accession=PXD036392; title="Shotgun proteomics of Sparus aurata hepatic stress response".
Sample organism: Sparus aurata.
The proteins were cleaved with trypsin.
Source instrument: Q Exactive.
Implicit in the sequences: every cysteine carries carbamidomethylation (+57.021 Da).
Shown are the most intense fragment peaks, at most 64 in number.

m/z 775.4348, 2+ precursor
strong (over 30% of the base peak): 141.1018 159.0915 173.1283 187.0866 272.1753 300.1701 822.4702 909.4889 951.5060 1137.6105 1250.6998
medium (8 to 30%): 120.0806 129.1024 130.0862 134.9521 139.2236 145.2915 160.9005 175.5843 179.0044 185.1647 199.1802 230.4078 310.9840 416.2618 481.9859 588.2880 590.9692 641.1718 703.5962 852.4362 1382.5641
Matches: {"LWLSVEALNYTLK": "90%"}
PTMs: none
Calculated mass: 1548.8552 Da
Mass error: -0.1 ppm
Bond coverage: 4 of 12
Protein match: MICOS complex subunit MIC60 (IMMT, A0A671VUM2)
Location: 572-584
Organism: Sparus aurata
Fragment annotation:
b2	300.1701
a2	272.1753
y10	1137.6105
y11	1250.6998
imm W	159.0915
y7	822.4702
y8	951.5060
y1-H2O	129.1024
y1-NH3	130.0862